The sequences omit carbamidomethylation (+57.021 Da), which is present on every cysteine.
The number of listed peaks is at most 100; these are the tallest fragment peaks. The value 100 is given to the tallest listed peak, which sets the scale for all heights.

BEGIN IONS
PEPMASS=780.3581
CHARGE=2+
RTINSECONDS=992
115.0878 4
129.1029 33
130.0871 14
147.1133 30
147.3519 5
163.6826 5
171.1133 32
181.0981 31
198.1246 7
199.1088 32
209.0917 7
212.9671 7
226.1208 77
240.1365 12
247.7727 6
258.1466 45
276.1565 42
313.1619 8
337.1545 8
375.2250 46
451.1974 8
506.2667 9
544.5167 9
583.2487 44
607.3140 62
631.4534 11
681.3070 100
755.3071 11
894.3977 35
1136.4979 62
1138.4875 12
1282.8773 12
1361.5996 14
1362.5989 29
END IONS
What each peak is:
129.10  y1-H2O
130.09  y1-NH3
147.11  y1
171.11  a2
181.10  b2-H2O
198.12  int(PQ-CO)
199.11  b2
226.12  int(PQ)
258.15  y2-H2O
276.16  y2
375.23  y3
506.27  y4
583.25  int(PQNQD)
607.31  y5
681.31  y12(2+)
894.40  y8
1136.50  y10
1361.60  y12
Peptide matches: {"PTPQNQDGDTMVEK": "99%"}
PTMs: none
Molecular formula: C63H102N18O26S
Monoisotopic mass: 1558.6933 Da
Error: +5.3 ppm
Intensity explained: 82%
Precursor neutral mass: 1558.702 Da
Order not fixed by the main ion series: P1-T2, P3-Q4, N5-Q6, D7-D9

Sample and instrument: Biological source: Homo sapiens. Fragmented by HCD.